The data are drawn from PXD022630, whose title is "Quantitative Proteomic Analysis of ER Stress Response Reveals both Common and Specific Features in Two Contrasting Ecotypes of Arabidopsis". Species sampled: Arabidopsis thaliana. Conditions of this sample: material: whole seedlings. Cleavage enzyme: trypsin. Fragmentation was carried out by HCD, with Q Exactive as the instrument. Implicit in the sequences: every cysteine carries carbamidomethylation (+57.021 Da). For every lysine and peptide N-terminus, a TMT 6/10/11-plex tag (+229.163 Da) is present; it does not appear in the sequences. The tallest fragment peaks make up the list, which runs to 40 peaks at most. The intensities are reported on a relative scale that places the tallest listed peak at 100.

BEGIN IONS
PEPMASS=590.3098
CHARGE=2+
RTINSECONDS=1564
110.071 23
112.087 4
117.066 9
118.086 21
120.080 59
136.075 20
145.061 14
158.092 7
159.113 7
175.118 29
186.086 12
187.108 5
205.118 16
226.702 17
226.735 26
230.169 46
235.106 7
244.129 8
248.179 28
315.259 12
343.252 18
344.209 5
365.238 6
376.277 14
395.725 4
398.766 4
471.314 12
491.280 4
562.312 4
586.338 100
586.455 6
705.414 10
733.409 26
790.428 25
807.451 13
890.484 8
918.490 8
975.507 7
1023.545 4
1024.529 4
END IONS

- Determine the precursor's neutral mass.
  1178.605 Da; that is (m/z − 1.00728) times 2.

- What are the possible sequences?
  {"IQDFGQGSV": "99%"}

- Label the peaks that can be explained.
  118.086 (y1), 205.118 (y2), 343.252 (b1), 471.314 (b2), 586.338 (b3), 733.409 (b4), 790.428 (b5), 918.490 (b6), 975.507 (b7), 187.108 (y2-H2O), 244.129 (y3-H2O), 315.259 (a1), 705.414 (a4), 890.484 (a6), 117.066 (GS-CO internal), 145.061 (GS internal), 158.092 (GQ-CO internal), 186.086 (GQ internal), 120.080 (imm F), 230.169 (intact tag)

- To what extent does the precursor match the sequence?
  Calc. m/z 590.3140, error -7.1 ppm.